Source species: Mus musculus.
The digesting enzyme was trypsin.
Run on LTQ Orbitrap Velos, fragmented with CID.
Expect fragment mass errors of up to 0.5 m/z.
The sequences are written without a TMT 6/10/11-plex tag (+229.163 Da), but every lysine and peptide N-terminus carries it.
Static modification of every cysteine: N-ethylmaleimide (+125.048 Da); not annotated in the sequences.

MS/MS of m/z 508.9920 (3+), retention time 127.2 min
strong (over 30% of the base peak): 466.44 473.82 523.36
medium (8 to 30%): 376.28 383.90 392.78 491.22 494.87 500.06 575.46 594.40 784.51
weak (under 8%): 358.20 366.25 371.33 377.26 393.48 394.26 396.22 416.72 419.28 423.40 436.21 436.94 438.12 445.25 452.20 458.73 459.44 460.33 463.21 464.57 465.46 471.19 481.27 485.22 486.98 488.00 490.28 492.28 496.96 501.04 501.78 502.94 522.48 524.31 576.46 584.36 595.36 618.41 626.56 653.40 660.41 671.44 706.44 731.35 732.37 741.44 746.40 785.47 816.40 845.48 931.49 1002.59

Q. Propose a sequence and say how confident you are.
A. GLLASLFAFK
Chance of being right: 99%

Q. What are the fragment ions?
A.
- 466.44: b7²⁺
- 523.36: y2
- 575.46: b9²⁺
- 376.28: y1
- 594.40: y3
- 784.51: b6
- 392.78: b6²⁺
- 383.90: b6-H2O²⁺
- 501.78: b8²⁺
- 524.31: y2 13C
- 741.44: y4
- 653.40: b5-H2O
- 1002.59: b8
- 595.36: y3 13C
- 584.36: b4
- 785.47: b6 13C
- 377.26: y1 13C
- 671.44: b5
- 931.49: b7

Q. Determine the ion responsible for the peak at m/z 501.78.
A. The peak at m/z 501.78 is assigned to b8²⁺, which represents the first 8 residues (GLLASLFA), charge 2+.

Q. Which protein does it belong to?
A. Phospholipid transfer protein C2CD2L (C2cd2l, Q80X80), residues 87 to 96; the same sequence is also encoded elsewhere (other genes: 1).